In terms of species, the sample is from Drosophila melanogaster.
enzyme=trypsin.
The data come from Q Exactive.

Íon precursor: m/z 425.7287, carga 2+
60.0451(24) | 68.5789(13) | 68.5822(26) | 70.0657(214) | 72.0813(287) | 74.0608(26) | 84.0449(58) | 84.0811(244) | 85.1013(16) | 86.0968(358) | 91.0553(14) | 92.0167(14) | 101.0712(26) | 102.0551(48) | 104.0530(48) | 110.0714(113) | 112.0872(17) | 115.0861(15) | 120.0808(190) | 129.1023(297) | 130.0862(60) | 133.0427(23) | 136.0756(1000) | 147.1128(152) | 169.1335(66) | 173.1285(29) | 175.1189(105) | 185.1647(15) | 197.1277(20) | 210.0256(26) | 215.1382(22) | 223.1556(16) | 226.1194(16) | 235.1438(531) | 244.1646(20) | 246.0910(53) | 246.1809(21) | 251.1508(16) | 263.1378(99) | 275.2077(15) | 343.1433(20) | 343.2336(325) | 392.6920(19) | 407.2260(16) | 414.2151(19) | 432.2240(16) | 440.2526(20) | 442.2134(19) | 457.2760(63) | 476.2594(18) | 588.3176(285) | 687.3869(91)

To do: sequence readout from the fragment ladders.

The precursor, m/z 425.7287 with charge state 2+, has neutral mass 849.443 Da.

We read the y series from the C-terminus, starting from water plus a proton (19.018):
y1 147.1128: +128.0950 = K
y2 246.1809: +99.0681 = V
y3 343.2336: +97.0527 = P
y4 457.2760: +114.0424 = N
y5 588.3176: +131.0416 = M
y6 687.3869: +99.0693 = V
Subtract the last y ion from the whole peptide (MH+): 163.06 = Y

Record: peptide YVMNPVK, matched; mass 849.442 Da, calculated.

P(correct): 99%
Peak labels: imm(P) (70.0657) | imm(V) (72.0813) | imm(K-17) (84.0811) | imm(M) (104.0530) | y1-18 (129.1023) | y1-17 (130.0862) | imm(Y) (136.0756) | y1 (147.1128) | int(PV-28) (169.1335) | int(PV) (197.1277) | a2 (235.1438) | int(MN) (246.0910) | y2 (246.1809) | b2 (263.1378) | int(MNP) (343.1433) | y3 (343.2336) | y4-17 (440.2526) | int(VMNP) (442.2134) | y4 (457.2760) | y5 (588.3176) | y6 (687.3869)